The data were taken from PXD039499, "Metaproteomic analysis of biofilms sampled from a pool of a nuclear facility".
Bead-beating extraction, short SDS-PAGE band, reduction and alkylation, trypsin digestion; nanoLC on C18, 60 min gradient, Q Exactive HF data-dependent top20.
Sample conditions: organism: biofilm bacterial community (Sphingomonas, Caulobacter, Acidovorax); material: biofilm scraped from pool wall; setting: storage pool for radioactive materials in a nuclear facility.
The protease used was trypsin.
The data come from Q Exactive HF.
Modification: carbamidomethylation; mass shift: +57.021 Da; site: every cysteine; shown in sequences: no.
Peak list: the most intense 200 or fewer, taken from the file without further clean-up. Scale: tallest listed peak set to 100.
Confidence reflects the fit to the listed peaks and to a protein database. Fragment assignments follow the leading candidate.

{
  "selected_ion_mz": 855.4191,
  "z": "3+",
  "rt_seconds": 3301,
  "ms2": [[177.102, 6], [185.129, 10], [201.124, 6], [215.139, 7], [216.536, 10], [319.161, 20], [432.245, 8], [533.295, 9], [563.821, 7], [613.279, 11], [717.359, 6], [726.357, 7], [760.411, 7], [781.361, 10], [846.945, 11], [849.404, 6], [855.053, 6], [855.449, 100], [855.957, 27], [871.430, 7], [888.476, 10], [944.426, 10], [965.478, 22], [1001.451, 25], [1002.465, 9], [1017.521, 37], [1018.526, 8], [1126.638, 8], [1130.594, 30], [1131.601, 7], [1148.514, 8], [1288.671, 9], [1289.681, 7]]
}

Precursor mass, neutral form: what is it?
Computed: 2563.235 Da. Method: (m/z − 1.00728) × 3.

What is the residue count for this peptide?
Residue count: 24.

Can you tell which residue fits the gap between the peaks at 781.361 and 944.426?
Spacing 163.065 -> tyrosine (Y), residue mass 163.063.

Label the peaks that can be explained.
319.16 = y3 +GDK; 432.25 = y4 +I; 533.30 = y5 +T; 760.41 = y7 +NL; 888.48 = y8 +Q; 1017.52 = y9 +E; 1130.59 = y10 +I; 1288.67 = y12 +SA; 613.28 = b6; 781.36 = b8 +PA; 944.43 = b9 +Y; 1001.45 = b10 +G; 1148.51 = b11 +F; 849.40 = prec-H2O³⁺; 185.13 = AI internal; 201.12 = SI internal; 215.14 = LT internal; 1018.53 = y9+i; 1131.60 = y10+i; 1289.68 = y12+i

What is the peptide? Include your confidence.
GSIHMSPAYGFQSAIEQNLTIGDK, 0.99